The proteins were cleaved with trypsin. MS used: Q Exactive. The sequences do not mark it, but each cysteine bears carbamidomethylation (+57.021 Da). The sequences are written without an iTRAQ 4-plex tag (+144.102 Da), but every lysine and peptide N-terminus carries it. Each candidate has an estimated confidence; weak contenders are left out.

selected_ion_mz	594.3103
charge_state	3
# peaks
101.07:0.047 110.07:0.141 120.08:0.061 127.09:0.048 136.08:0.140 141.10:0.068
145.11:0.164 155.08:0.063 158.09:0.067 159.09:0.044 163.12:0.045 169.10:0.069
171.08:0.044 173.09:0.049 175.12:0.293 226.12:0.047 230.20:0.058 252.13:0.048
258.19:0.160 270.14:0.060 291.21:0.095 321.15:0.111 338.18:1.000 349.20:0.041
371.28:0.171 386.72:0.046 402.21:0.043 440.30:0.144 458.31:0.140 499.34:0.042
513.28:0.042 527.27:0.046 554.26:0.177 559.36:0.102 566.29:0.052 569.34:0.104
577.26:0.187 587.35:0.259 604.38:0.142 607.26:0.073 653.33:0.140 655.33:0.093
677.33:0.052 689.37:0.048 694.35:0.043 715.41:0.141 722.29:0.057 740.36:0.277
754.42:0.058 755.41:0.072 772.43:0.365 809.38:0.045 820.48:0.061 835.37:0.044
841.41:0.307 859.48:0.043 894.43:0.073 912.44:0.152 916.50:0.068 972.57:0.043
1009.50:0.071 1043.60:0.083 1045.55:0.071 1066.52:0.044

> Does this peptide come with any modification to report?
None.

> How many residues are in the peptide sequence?
Residues: 15.

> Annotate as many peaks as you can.
y1 175.12
y2 338.18
y4 554.26
y5 653.33
y6 740.36
y7 841.41
y8 912.44
y9 1009.50
y10 1066.52
b1 258.19
b2 371.28
b3 458.31
b4 587.35
b5 715.41
b6 772.43
y1-NH3 158.09
y2-NH3 321.15
y8-H2O 894.43
b3-H2O 440.30
b4-H2O 569.34
b6-H2O 754.42
b6-NH3 755.41
a1 230.20
a4 559.36
int(GP-CO) 127.09
int(PA-CO) 141.10
int(GP) 155.08
int(PA) 169.10
int(AT) 173.09
int(GPA) 226.12
int(PAT-H2O) 252.13
int(PAT) 270.14
Q immonium 101.07
Y immonium 136.08
tag ion 145.11

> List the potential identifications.
LLSEQGPATSVTDYR (prob. 0.99)

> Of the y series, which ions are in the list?
y1, y2, y4, y5, y6, y7, y8, y9 and y10.

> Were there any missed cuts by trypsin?
No missed cleavages.

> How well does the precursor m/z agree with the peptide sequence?
The computed m/z is 594.3114; the error is therefore -1.9 ppm.